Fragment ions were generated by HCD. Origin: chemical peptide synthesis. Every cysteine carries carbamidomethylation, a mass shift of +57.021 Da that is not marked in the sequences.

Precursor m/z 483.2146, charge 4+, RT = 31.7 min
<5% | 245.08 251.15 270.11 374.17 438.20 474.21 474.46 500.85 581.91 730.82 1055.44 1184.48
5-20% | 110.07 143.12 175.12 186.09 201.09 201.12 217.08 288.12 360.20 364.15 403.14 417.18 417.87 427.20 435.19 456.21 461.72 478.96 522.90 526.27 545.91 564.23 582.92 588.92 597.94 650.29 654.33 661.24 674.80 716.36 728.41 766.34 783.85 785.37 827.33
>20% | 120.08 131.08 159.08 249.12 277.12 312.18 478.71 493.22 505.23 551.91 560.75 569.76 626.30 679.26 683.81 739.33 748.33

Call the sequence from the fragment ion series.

Given a precursor m/z of 483.2146 and a charge of 4+, the neutral mass equals 1928.829 Da.

y series, C-terminal end first, starting from the mass of water plus a proton (19.018):
y1 175.12: +156.10 = R
y2 312.18: +137.06 = H
y3 427.20: +115.02 = D
y4 526.27: +99.07 = V
y5 654.33: +128.06 = Q
y6 785.37: +131.04 = M
Whole peptide (MH+) minus the last y ion: 1144.47 = unidentified residues

b series | from N-terminus | start H+ (1.007):
b2 277.12: +276.11 = a gap, perhaps E + F
b3 364.15: +87.03 = S
b4 435.19: +71.04 = A
b5 564.23: +129.04 = E
b6 679.26: +115.03 = D

Given the precursor mass, the b ion at 679.26 and the y ion at 785.37 break bonds that are 466.21 apart: unidentified residues

So far the sequence reads {276.11}SAED{466.21}MQVDHR, with masses in place of the unread parts.

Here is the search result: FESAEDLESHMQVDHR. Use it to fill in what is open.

- FE: calculated 276.111, observed 276.11
- LESH: calculated 466.218, observed 466.21
Whole peptide: calculated 1928.832 Da, measured 1928.829.

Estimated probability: 0.99
Peak annotations: 748.33 -> y12++; 569.76 -> y9++; 683.81 -> y11++; 249.12 -> a2; 120.08 -> F immonium; 312.18 -> y2; 277.12 -> b2; 505.23 -> y8++; 626.30 -> y10++; 551.91 -> y14+++; 131.08 -> internal SA-CO; 159.08 -> internal SA; 679.26 -> b6; 560.75 -> y9-H2O++; 739.33 -> y12-H2O++; 478.71 -> precursor-H2O++++; 783.85 -> y13++; 417.87 -> y10+++; 403.14 -> internal SAED; 461.72 -> y7++; 217.08 -> internal ES; 478.96 -> precursor-NH3++++; 288.12 -> internal ESA; 364.15 -> b3; 427.20 -> y3; 522.90 -> y13+++; 785.37 -> y6; 201.09 -> internal AE; 674.80 -> y11-H2O++; 526.27 -> y4; 564.23 -> b5; 175.12 -> y1; 654.33 -> y5; 456.21 -> y11+++; 417.18 -> b4-H2O; 661.24 -> b6-H2O; 435.19 -> b4; 110.07 -> H immonium; 245.08 -> internal ED; 270.11 -> internal ESA-H2O